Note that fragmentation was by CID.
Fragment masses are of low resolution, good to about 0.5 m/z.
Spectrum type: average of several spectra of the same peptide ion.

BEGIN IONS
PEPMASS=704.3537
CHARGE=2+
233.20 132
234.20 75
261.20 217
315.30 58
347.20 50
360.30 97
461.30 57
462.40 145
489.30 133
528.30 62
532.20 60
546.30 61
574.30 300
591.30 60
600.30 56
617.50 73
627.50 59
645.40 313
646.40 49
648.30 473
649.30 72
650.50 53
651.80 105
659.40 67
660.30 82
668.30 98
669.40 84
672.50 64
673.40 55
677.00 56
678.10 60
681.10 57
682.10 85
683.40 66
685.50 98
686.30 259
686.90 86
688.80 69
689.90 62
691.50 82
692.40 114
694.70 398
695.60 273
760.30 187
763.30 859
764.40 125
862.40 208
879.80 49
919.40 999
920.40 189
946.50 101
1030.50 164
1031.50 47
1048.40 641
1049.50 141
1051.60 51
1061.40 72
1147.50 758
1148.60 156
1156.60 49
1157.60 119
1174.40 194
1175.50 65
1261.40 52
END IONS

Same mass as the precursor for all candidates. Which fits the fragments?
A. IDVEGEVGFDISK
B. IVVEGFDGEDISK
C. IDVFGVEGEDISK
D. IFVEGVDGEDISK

Answer: D
The number of matched b and y ions is 8 for A, 12 for B, 11 for C and 21 for D.

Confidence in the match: firm, 99%
Fragment matches:
233.20	a2
261.20	b2
347.20	y3
360.30	b3
461.30	a4
462.40	y4
489.30	b4
528.30	b5-H2O
546.30	b5
574.30	y11++
591.30	y5
627.50	b6-H2O
645.40	b6
646.40	b6 isotope
648.30	y6
649.30	y6 isotope
760.30	b7
763.30	y7
764.40	y7 isotope
862.40	y8
919.40	y9
920.40	y9 isotope
946.50	b9
1030.50	y10-H2O
1048.40	y10
1049.50	y10 isotope
1061.40	b10
1147.50	y11
1148.60	y11 isotope
1156.60	b11-H2O
1174.40	b11
1175.50	b11 isotope
1261.40	b12